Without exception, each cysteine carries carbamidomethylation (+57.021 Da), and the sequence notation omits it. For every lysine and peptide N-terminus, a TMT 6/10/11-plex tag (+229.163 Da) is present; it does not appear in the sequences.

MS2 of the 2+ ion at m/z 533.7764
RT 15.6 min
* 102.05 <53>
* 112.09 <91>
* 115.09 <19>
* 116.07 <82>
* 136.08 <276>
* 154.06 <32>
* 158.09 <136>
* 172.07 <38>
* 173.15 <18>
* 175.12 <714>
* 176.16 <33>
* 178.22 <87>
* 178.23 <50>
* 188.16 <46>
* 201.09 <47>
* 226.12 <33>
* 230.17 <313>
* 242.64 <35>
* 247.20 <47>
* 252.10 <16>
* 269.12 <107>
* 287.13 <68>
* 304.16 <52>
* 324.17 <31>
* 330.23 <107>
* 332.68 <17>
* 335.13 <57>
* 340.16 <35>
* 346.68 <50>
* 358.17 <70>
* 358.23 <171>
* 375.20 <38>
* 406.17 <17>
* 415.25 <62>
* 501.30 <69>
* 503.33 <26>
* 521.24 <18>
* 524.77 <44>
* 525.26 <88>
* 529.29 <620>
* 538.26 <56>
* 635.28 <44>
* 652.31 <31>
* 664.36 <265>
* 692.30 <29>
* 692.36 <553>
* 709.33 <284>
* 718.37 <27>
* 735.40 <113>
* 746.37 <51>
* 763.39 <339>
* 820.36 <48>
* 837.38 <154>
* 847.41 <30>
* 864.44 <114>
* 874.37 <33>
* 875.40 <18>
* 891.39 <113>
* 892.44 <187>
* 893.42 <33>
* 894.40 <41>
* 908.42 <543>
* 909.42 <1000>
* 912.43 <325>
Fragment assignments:
175.12 y1 +R
304.16 y2 +E
375.20 y3 +A
538.26 y4 +Y
652.31 y5 +N
709.33 y6 +G
358.23 b1 +Q
415.25 b2 +G
529.29 b3 +N
692.36 b4 +Y
763.39 b5 +A
892.44 b6 +E
158.09 y1-NH3
287.13 y2-NH3
358.17 y3-NH3
521.24 y4-NH3
635.28 y5-NH3
692.30 y6-NH3
746.37 b5-NH3
330.23 a1
501.30 a3
664.36 a4
735.40 a5
864.44 a6
524.77 precursor-H2O^2
525.26 precursor-NH3^2
172.07 int GN
201.09 int AE
335.13 int GNY
406.17 int GNYA
102.05 Imm-E
112.09 Imm-R-NH3
136.08 Imm-Y
230.17 whole tag
Proposed peptide: QGNYAER
Confidence: 99%
Precursor mass error: -2.2 ppm
Intensity explained: 63%
Bonds covered: 6 of 6
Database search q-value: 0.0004
From protein: Histone H2A type 4 (Q00728)
Taxon: Rattus norvegicus
Observed mass: 1065.538 Da
Residues whose order the peaks leave open: none

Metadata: Derived from Rattus norvegicus. Peptides were produced with trypsin as the protease. Acquisition details: instrument Q Exactive, fragmentation HCD.